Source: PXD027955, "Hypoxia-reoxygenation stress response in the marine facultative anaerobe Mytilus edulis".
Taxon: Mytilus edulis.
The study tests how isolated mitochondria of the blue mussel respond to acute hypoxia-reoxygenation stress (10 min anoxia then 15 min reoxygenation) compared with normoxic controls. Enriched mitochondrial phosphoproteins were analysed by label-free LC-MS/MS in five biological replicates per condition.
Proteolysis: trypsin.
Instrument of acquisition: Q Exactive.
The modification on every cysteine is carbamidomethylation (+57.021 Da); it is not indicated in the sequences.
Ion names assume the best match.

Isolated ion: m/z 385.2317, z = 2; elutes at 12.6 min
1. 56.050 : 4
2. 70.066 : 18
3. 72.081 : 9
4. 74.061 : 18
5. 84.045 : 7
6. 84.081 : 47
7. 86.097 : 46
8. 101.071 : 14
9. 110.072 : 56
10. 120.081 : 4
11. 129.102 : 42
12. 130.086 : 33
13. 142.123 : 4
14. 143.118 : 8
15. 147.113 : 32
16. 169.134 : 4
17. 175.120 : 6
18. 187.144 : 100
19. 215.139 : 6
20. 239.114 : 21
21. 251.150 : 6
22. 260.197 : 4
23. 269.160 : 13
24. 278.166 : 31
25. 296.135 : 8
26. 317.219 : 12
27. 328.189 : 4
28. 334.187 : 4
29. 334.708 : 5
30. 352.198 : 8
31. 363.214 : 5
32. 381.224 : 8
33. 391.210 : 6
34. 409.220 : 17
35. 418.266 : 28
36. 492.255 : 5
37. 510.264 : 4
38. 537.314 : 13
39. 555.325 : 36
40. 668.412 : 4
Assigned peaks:
y1 +K 147.11
y2 +L 260.20
y3 +G 317.22
y4 +T 418.27
y5 +H 555.33
y5++ 278.17
y6 +L 668.41
y6++ 334.71
b2 +TL 215.14
b3 +H 352.20
b5 +TG 510.26
y1-H2O 129.10
y1-NH3 130.09
y5-H2O 537.31
y5-H2O++ 269.16
b3-H2O 334.19
b5-H2O 492.26
a1 74.06
a2 187.14
internal HT 239.11
internal LH 251.15
internal HTG 296.14
internal LHTG 409.22
imm(K-NH3) 84.08
imm(L/I) 86.10
imm(H) 110.07
Match: TLHTGLK
ID confidence: 0.99
Other contenders: none
Elemental formula: C34H60N10O10; Calculated monoisotopic mass: 768.4494 Da; Error: -0.7 ppm; Share of listed intensity explained: 86%; Residues the ladder does not order: none